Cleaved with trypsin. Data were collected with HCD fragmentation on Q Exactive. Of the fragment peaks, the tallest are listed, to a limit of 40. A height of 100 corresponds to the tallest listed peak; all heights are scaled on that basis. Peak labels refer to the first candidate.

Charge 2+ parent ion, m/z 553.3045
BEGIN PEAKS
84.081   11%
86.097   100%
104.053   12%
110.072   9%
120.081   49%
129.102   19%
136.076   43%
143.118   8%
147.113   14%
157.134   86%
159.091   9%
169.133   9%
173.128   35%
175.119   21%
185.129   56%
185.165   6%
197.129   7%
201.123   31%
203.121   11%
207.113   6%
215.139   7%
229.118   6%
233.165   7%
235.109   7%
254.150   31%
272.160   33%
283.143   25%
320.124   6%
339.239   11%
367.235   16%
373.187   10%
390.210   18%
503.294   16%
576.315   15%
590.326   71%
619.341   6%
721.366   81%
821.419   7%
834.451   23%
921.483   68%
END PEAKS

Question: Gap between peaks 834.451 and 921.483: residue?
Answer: Subtraction gives 87.032, which matches the residue mass of serine (S) (87.032).

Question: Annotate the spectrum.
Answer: 86.097 imm. L/I; 104.053 imm. M; 157.134 a2; 173.128 LS-28 internal; 175.119 y1; 185.129 b2; 201.123 LS internal; 254.150 b3-18; 272.160 b3; 367.235 b4-18; 373.187 y3-17; 390.210 y3; 503.294 y4; 590.326 y5; 721.366 y6; 834.451 y7; 921.483 y8

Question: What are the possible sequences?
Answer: ALSLMSLSQR 0.99

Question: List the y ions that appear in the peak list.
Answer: y1, y3, y4, y5, y6, y7 and y8.

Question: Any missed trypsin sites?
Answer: Missed sites: 0.

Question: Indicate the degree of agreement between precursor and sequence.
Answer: Calculated m/z: 553.3053; error: -1.5 ppm.